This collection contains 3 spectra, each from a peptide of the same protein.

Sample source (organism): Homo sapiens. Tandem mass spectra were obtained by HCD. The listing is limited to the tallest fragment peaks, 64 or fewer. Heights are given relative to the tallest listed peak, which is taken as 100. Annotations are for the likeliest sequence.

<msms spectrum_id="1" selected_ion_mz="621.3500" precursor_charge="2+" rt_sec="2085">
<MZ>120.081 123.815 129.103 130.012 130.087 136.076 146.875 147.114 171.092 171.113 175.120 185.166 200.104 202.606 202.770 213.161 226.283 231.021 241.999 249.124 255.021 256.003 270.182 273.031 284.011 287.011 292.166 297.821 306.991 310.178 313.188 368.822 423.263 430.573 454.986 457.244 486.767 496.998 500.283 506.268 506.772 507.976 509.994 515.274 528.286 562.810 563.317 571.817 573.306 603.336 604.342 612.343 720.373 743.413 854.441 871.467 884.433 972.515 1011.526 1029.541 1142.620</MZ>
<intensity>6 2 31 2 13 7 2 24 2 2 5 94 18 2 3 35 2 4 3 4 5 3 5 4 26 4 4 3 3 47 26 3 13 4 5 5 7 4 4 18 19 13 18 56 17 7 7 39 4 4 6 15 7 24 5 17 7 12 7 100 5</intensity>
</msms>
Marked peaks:
imm F: 120.081
y1-H2O: 129.103
y1-NH3: 130.087
imm Y: 136.076
y1: 147.114
internal-LG: 171.113
a2: 185.166
b2: 213.161
b3: 270.182
y2-H2O: 292.166
y2: 310.178
y3: 457.244
y8++: 486.767
y9-H2O++: 506.268
y9-H2O++ iso1: 506.772
y9++: 515.274
y4: 528.286
y10-H2O++: 562.810
y10-H2O++ iso1: 563.317
y10++: 571.817
precursor-H2O++: 612.343
y6: 743.413
y7-NH3: 854.441
y7: 871.467
y8: 972.515
y9-H2O: 1011.526
y9: 1029.541
y10: 1142.620
Proposed peptide: VLGTQSKAFYK
Confidence: high

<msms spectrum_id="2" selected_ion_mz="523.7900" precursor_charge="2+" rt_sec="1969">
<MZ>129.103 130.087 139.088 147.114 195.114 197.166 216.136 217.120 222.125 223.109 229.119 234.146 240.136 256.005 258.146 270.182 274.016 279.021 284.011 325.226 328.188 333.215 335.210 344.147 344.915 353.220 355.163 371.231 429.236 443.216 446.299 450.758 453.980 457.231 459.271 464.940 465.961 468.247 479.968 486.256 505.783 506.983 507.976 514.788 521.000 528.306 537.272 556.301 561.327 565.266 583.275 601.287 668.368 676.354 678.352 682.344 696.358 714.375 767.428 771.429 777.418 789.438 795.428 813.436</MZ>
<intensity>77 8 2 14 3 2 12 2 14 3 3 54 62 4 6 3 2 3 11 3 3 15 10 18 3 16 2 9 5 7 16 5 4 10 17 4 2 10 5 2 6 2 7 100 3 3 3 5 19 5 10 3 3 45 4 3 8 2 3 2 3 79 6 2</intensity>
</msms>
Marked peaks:
y1-H2O: 129.103
y1-NH3: 130.087
y1: 147.114
y2-H2O: 216.136
y2-NH3: 217.120
internal-LD: 229.119
y2: 234.146
b2-H2O: 240.136
b2: 258.146
internal-DLV: 328.188
y3: 333.215
internal-LDD: 344.147
b3-H2O: 353.220
b3: 371.231
internal-DDLV: 443.216
y4: 446.299
y8-NH3++: 450.758
internal-LDDL: 457.231
y8++: 459.271
b4-H2O: 468.247
b4: 486.256
precursor-H2O++: 514.788
y5: 561.327
b5-H2O: 583.275
b5: 601.287
y6: 676.354
b6-H2O: 696.358
b6: 714.375
y7-H2O: 771.429
y7: 789.438
b7-H2O: 795.428
b7: 813.436
Proposed peptide: EKLDDLVSK
Confidence: high

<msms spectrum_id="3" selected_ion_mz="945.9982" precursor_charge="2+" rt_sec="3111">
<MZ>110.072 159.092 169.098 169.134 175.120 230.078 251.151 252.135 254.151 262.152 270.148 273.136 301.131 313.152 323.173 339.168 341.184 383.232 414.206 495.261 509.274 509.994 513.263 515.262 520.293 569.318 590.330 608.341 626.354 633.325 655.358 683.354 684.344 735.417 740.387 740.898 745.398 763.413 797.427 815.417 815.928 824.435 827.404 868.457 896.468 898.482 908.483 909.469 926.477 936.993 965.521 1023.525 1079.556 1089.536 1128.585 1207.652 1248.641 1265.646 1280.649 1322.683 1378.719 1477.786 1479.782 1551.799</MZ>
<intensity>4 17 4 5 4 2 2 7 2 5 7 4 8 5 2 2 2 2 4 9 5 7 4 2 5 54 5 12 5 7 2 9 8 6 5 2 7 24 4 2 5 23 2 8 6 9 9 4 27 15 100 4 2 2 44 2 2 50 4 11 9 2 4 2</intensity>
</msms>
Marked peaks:
imm H: 110.072
internal-PA: 169.098
y1: 175.120
internal-IH: 251.151
internal-PAT-H2O: 252.135
y2: 262.152
internal-PAT: 270.148
internal-HY-CO: 273.136
internal-HY: 301.131
internal-GSPA: 313.152
b4-H2O: 323.173
b4: 341.184
internal-PATI: 383.232
b6-H2O: 495.261
b6: 513.263
internal-TIHY: 515.262
internal-PATIH: 520.293
y5: 569.318
b7-H2O: 608.341
b7: 626.354
y11++: 633.325
internal-PATIHY: 683.354
y6: 684.344
a8: 735.417
y13++: 740.387
b8-H2O: 745.398
b8: 763.413
y7: 797.427
b16++: 815.417
y15-NH3++: 815.928
y15++: 824.435
y8: 868.457
y17++: 896.468
a9: 898.482
b9: 926.477
precursor-H2O++: 936.993
y9: 965.521
b10: 1023.525
y10: 1128.585
b12: 1207.652
y11: 1265.646
b13: 1322.683
y12: 1378.719
y13: 1479.782
Proposed peptide: VGSPATIHYPALDGHLSR
Confidence: high

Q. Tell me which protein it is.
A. Synaptobrevin homolog YKT6 (YKT6, O15498).

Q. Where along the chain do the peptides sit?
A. VGSPATIHYPALDGHLSR (112-129), EKLDDLVSK (165-173), VLGTQSKAFYK (176-186).

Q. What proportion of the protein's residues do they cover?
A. Coverage 19% (38/198 residues).